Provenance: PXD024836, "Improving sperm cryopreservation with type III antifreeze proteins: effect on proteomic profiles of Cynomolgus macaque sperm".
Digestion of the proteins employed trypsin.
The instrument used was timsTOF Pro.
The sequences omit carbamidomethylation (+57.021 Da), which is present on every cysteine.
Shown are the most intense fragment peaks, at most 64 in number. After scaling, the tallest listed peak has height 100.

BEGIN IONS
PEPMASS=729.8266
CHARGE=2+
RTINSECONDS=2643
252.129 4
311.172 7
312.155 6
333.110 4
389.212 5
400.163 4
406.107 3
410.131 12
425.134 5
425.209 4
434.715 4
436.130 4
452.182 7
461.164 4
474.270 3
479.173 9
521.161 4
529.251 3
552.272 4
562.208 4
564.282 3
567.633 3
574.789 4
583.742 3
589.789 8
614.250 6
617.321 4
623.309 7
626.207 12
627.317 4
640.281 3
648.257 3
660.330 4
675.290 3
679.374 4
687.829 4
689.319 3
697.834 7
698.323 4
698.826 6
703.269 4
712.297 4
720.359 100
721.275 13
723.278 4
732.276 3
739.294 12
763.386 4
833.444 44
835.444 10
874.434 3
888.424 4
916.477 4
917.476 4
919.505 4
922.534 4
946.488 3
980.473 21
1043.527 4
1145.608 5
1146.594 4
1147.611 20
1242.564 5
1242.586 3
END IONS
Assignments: {"y3 +VDR": 389.212, "y4 +Y": 552.272, "y5 +A": 623.309, "y6 +P": 720.359, "y7 +L": 833.444, "y8 +M(ox)": 980.473, "y9²⁺ +F": 564.282, "y10 +D": 1242.586, "b4": 479.173, "b5 +M(ox)": 626.207, "b6 +L": 739.294, "y8-CH4SO": 916.477, "b4-H2O": 461.164, "b5-CH4SO": 562.208, "b6-CH4SO": 675.290, "b6-H2O": 721.275, "int(DFM(ox))": 410.131}
Match: SEDFM(ox)LPAYVDR, probability 0.99
Modifications: oxidation on M5
Calculated monoisotopic mass: 1457.6497 Da
Precursor error: -7.6 ppm
Matched intensity: 54%
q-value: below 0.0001